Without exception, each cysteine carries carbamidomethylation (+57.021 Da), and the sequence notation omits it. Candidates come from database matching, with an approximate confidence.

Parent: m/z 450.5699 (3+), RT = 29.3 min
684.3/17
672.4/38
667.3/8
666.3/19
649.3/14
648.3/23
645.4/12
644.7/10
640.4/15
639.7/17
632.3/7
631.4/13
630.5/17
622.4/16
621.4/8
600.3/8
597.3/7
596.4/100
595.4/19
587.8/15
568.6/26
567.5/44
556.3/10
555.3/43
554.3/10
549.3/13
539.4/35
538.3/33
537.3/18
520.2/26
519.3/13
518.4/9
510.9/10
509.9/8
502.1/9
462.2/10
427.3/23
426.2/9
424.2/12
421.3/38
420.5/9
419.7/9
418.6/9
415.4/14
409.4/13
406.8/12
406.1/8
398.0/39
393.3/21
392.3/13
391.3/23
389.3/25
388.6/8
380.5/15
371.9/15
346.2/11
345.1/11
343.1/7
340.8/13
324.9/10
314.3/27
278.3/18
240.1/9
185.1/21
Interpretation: ER(+10.01)LEQEQLER(+10.01) (high)
Calculated mass: 1348.6850 Da | Precursor mass error: +2.1 ppm | Bonds covered: 6 of 9 | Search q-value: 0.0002 | Source protein: Protein enabled homolog (ENAH, Q8N8S7) | Position in protein: 184-193 | Taxon: Homo sapiens | Observed mass: 1348.688 Da | Residues the ladder does not order: E1-E4
Peak labels:
y1: 185.1
y2: 314.3
y3: 427.3
y4: 555.3
y5: 684.3
y5++: 343.1
y6++: 406.8
b4: 538.3
b5: 666.3
y4-H2O: 537.3
b4-H2O: 520.2
y4 isotope: 556.3

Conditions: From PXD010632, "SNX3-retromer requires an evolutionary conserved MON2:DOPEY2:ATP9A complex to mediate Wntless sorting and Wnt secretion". The material is from Homo sapiens. Digestion of the proteins employed trypsin. Fragmentation: CID; instrument: LTQ Orbitrap Velos. Fragments were measured at unit resolution, so match them within 0.5 m/z.